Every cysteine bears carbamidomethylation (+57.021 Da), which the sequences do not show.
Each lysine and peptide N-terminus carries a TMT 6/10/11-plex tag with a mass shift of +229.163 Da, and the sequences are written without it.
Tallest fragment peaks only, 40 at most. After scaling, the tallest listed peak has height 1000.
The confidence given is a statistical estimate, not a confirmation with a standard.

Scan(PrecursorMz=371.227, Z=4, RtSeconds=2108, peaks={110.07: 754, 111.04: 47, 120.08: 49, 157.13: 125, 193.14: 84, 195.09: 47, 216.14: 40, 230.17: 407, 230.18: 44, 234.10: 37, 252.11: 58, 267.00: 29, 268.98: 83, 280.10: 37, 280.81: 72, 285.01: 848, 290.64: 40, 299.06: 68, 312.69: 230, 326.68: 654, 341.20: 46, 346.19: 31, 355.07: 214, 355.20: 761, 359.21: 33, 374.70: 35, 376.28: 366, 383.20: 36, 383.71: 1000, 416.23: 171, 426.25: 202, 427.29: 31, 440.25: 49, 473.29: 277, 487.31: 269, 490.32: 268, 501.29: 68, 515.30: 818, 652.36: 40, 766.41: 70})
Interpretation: EGVHGGLINK
Chance of being right: 0.99
Alternatives: n/a
Mods: only the fixed ones; Chemical formula: C60[13C]8H114N16[15N]2O18; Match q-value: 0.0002; Protein: Profilin-1 (PFN1, P07737); Location: 117-126; Order not fixed by the main ion series: none
Peak labels:
  110.07 H immonium
  195.09 internal HG
  230.17 tag ion
  252.11 internal HGG
  326.68 b4²⁺
  346.19 b5-H2O²⁺
  355.20 b5²⁺
  359.21 b1
  374.70 b6-H2O²⁺
  376.28 y1
  383.71 b6²⁺
  416.23 b2
  440.25 b7²⁺
  473.29 y2-NH3
  487.31 a3
  490.32 y2
  515.30 b3
  652.36 b4
  766.41 b6

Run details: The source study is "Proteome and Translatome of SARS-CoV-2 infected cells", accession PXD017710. The analysed material came from Homo sapiens. Proteolytic enzyme: trypsin. These are HCD spectra acquired on Q Exactive HF.